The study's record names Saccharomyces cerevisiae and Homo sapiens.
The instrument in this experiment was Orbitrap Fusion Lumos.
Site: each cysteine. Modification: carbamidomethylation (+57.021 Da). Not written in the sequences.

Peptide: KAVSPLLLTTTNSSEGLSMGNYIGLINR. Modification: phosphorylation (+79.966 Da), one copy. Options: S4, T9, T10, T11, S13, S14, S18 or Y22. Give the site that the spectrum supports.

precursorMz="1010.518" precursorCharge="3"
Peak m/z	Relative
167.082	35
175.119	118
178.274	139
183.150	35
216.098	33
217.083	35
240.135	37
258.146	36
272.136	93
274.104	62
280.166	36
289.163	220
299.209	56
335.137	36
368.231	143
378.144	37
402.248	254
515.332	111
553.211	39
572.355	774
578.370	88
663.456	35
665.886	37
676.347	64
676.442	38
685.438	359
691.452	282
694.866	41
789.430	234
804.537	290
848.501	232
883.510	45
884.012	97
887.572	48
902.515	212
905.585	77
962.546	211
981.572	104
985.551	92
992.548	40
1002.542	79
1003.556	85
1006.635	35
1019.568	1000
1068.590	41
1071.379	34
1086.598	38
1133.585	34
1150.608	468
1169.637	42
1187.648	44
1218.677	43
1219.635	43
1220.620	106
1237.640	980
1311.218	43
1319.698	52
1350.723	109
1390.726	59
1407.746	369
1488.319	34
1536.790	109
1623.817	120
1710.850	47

Assigned site S4: KAVS[+79.9663]PLLLTTTNSSEGLSMGNYIGLINR. b6+ at 676.347, b7+ at 789.430 and b8+ at 902.515: consistent with S4, not with T9. Agreement with b7+ at 789.430, b8+ at 902.515 and b9+ at 1003.556 is found for S4 but not for T10. Modification at S4 explains b7+ at 789.430, b8+ at 902.515 and b9+ at 1003.556; modification at T11 does not.

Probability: 99%
Peak annotations: 1019.57 (y9+); 1237.64 (y11+); 572.36 (y5+); 1150.61 (y10+); 1407.75 (y13+); 685.44 (y6+); 804.54 (b8-H3PO4+); 691.45 (b7-H3PO4+); 402.25 (y3+); 789.43 (b7+); 848.50 (y7+); 289.16 (y2+); 902.52 (b8+); 962.55 (y8+); 368.23 (b4-H3PO4+); 1623.82 (y15+); 175.12 (y1+); 515.33 (y4+); 1536.79 (y14+); 1350.72 (y12+); 1220.62 (y11-NH3+); 272.14 (y2-NH3+); 985.55 (b9-H2O+); 578.37 (b6-H3PO4+); 1003.56 (b9+); 1002.54 (y9-NH3+); 905.59 (b9-H3PO4+); 676.35 (b6+); 274.10 (internal-SEG); 1390.73 (y13-NH3+); 299.21 (b3+); 1319.70 (b12+); 1710.85 (y16+); 1187.65 (b11-H2O+); 1219.64 (y11-H2O+); 694.87 (b13-H2O++); 1086.60 (b10-H2O+); 240.14 (internal-GLS-H2O); 378.14 (internal-S[+79.9663]PL); 335.14 (internal-GNY); 258.15 (internal-GLS); 217.08 (internal-SE); 1006.64 (b10-H3PO4+); 1133.59 (y10-NH3+); 216.10 (internal-TN)